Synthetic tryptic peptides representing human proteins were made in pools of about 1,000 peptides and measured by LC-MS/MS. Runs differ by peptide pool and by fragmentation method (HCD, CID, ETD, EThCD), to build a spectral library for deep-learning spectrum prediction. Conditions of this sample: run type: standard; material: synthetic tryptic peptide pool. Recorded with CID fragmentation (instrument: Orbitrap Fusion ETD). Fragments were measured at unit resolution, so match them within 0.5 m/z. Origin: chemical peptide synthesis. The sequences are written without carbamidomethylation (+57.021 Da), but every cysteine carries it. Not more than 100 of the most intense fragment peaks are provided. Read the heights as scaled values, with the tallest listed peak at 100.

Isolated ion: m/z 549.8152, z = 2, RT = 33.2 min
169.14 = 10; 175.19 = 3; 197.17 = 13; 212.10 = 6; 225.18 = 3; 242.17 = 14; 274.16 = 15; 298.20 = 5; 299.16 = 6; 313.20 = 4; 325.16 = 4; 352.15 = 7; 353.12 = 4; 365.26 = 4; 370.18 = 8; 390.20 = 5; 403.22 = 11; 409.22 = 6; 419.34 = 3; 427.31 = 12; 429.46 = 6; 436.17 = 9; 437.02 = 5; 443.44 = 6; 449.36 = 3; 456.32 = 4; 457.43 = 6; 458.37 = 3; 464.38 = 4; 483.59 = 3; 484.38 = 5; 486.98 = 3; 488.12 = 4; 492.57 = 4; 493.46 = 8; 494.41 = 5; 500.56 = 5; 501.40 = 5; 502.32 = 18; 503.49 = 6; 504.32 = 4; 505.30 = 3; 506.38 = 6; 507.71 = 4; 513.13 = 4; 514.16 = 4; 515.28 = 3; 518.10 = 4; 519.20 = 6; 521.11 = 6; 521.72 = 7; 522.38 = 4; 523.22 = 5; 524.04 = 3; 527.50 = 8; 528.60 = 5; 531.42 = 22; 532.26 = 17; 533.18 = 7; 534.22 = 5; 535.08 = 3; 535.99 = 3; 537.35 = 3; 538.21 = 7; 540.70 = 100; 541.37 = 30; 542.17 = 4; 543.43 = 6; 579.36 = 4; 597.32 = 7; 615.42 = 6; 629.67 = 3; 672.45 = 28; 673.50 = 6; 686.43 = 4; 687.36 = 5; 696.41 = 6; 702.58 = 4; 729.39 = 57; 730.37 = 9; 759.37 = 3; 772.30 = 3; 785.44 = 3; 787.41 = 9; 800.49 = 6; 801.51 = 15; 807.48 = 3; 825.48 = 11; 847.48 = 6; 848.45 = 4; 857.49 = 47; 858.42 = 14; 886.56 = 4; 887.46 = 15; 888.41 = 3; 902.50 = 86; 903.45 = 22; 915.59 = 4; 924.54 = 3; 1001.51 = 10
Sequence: PVTEGLVEVR
Estimated probability: 99%
Modified residues: none | Monoisotopic mass: 1097.6081 Da | Explained intensity: 42% | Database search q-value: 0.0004 | Specificity: one end was not made by the enzyme
Marked peaks: 169.14 a2, 175.19 y1, 197.17 b2, 274.16 y2, 298.20 b3, 403.22 y3, 409.22 b4-H2O, 427.31 b4, 502.32 y4, 503.49 y4 13C, 540.70 p-H2O²⁺, 579.36 b6-H2O, 615.42 y5, 672.45 y6, 673.50 y6 13C, 696.41 b7, 801.51 y7, 807.48 b8-H2O, 825.48 b8, 902.50 y8, 903.45 y8 13C, 924.54 b9, 1001.51 y9